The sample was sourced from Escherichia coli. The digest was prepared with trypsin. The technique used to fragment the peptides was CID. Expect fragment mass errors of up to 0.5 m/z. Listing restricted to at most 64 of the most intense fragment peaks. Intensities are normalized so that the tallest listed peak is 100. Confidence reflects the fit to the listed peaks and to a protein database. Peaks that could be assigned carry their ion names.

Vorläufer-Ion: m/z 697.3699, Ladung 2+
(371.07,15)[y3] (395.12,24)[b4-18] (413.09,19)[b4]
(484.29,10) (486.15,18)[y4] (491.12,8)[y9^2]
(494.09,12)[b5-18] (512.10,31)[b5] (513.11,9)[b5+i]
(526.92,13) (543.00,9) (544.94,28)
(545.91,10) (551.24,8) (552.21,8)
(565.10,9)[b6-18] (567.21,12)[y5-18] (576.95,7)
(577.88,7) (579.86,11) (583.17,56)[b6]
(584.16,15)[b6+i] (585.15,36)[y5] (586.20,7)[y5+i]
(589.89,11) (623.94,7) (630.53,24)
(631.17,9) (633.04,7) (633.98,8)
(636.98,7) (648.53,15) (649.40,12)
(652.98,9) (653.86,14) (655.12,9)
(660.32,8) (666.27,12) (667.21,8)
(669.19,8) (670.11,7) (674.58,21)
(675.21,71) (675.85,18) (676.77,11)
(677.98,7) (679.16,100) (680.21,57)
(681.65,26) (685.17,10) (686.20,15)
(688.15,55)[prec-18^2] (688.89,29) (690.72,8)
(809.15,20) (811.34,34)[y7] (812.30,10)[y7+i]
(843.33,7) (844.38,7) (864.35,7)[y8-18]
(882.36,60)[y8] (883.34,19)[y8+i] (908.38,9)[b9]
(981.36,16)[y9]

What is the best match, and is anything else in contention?
(-17.03)-QATEVALLVDHSK 0.99

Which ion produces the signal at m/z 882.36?
Peak at m/z 882.36, assigned y8: the last 8 residues (ALLVDHSK), charge 1+.